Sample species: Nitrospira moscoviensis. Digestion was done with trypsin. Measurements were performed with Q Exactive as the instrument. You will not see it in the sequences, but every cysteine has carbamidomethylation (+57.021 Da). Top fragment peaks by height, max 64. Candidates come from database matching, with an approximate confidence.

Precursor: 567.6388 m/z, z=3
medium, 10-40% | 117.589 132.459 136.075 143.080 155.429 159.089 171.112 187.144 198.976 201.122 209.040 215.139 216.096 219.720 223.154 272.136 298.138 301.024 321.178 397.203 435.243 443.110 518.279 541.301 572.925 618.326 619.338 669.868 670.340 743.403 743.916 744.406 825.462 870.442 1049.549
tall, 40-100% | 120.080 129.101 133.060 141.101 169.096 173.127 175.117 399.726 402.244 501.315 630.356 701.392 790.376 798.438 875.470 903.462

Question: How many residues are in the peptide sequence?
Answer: Residue count: 15.

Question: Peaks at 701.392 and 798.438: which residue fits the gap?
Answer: The spacing of 97.046 matches proline (P), whose residue mass is 97.053.

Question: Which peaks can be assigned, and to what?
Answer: {"y1 +R": 175.12, "y3 +IN": 402.24, "y4 +V": 501.32, "y5 +E": 630.36, "y6 +A": 701.39, "y7 +P": 798.44, "y7 2+": 399.73, "y12 2+": 669.87, "y13 2+ +F": 743.40, "b2 +NT": 216.10, "b5 +FVR": 618.33, "b7 +N(deam)G": 790.38, "b8 +I": 903.46, "y2-NH3": 272.14, "a8": 875.47, "int. PA-CO": 141.10, "int. PA": 169.10, "int. GI": 171.11, "int. PAE": 298.14, "int. PAEV": 397.20, "imm F": 120.08}

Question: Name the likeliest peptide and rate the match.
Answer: NTFVRN(deam)GIPAEVINR 0.95

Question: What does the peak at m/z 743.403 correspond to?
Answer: m/z 743.403 is due to y13 2+, that is, the last 13 residues (FVRNGIPAEVINR), charge 2+.